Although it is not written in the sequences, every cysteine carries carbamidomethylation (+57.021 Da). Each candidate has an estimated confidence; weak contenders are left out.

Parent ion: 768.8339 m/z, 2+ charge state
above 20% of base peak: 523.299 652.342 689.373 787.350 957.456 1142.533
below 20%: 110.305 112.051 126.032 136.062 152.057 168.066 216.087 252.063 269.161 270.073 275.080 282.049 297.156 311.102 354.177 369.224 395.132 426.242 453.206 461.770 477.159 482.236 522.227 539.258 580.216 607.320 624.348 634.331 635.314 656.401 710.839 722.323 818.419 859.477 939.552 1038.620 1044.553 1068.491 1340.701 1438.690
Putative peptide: NS[Phospho]LGQGIPS[Phospho]PGPPR
P(correct): 99%
Calculated mass: 1535.6535 Da
Error: -0.1 ppm
Backbone bonds with an ion: 7 of 13
Observed mass: 1535.653 Da
Order not shown by the fragments: N1-S2, G4-Q5, G6-I7, P8-S9, P12-R14
Annotation:
m/z 689.373: y(7)-H3PO4
m/z 787.350: y(7)
m/z 652.342: b(7)-H3PO4
m/z 523.299: y(5)
m/z 1142.533: y(11)
m/z 957.456: y(9)
m/z 859.477: y(9)-H3PO4
m/z 297.156: b(3)-H3PO4
m/z 1044.553: y(11)-H3PO4
m/z 482.236: b(5)-H3PO4
m/z 539.258: b(6)-H3PO4
m/z 369.224: y(3)
m/z 1068.491: y(10)-NH3
m/z 426.242: y(4)
m/z 354.177: b(4)-H3PO4
m/z 282.049: b(2)
m/z 580.216: b(5)
m/z 395.132: b(3)

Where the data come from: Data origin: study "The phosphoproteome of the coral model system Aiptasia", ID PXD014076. The material is from Exaiptasia diaphana. Sample details: material: whole anemones; extract: TiO2 phosphopeptide enrichment after high pH fractionation. The digest was prepared with trypsin. Fragment peaks have been charge-reduced to 1+ wherever their charge could be determined.